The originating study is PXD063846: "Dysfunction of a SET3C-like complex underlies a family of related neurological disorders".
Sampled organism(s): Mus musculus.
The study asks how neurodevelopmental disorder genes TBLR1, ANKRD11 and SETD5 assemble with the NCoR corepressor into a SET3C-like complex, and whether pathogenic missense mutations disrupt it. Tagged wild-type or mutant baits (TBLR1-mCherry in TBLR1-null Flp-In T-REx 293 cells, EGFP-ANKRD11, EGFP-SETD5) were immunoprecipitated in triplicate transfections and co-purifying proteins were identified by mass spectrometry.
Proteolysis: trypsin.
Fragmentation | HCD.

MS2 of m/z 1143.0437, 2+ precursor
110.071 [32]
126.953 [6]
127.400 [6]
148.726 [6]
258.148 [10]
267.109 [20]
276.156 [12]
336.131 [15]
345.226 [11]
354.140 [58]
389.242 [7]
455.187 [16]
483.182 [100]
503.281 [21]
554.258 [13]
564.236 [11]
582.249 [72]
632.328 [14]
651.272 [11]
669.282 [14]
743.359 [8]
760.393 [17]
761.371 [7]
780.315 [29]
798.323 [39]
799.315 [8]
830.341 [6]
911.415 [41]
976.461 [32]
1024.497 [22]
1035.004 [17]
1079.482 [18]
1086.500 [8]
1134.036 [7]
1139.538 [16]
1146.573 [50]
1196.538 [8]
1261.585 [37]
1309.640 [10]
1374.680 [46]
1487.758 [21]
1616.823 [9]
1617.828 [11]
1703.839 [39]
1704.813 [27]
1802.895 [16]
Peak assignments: {"110.07": "immonium H", "258.15": "y2-H2O", "267.11": "int EH", "276.16": "y2", "336.13": "b3-H2O", "354.14": "b3", "389.24": "y3", "455.19": "a4", "483.18": "b4", "503.28": "y4", "554.26": "a5", "564.24": "b5-H2O", "582.25": "b5", "632.33": "y5", "651.27": "b6-H2O", "669.28": "b6", "743.36": "y6-NH3", "760.39": "y6", "780.32": "b7-H2O", "798.32": "b7", "911.42": "b8", "976.46": "y8", "1024.50": "b9", "1035.00": "y18++", "1134.04": "precursor-H2O++", "1139.54": "b10", "1146.57": "y10", "1196.54": "b11", "1261.59": "y11", "1309.64": "b12", "1374.68": "y12", "1487.76": "y13", "1616.82": "y14", "1617.83": "y14 isotope", "1703.84": "y15", "1802.90": "y16"}
Hits:
#1 SEHEVSEIIDGLSEQENLEK: 99%
Chemical formula: C95H153N25O40
Precursor error: +1.0 ppm
Explained intensity: 90%
Protein's organism: Mus musculus
Observed mass: 2284.073 Da
Order not shown by the fragments: S1-E2, S13-E14, E19-K20